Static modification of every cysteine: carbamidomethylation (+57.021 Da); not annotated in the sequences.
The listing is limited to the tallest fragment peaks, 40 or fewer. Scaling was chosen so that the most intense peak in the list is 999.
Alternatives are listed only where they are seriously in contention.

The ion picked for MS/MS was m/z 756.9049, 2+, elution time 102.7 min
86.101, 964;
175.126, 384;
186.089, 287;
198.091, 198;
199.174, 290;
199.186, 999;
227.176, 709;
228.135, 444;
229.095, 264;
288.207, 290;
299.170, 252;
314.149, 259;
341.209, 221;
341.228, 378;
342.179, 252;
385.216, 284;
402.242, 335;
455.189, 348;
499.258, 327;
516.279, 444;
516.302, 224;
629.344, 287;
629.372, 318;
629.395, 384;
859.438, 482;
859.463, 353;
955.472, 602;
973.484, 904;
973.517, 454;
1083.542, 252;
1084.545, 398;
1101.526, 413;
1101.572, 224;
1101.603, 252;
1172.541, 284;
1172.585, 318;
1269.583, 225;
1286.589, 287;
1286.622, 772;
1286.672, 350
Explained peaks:
- y11, 1286.622
- b2, 227.176
- y8, 973.517
- y4, 516.279
- y9-17, 1084.545
- y7, 859.463
- y3, 402.242
- y4-17, 499.258
- y5, 629.372
- y10, 1172.585
- y2, 288.207
- y3-17, 385.216
- int(INA), 299.170
- int(INN), 342.179
- y9-18, 1083.542
- y9, 1101.572
ID: IINAQNTEINNLR - 99%
PTMs: none
Monoisotopic mass: 1511.8056 Da
Precursor mass error: -6.8 ppm
Organism: Helicobacter pylori
Precursor neutral mass: 1511.795 Da
Residues the ladder does not order: T7-E8, L12-R13

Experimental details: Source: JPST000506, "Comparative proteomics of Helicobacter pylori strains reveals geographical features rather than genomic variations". Recorded for this sample: organism: Helicobacter pylori. The proteins had been digested by trypsin.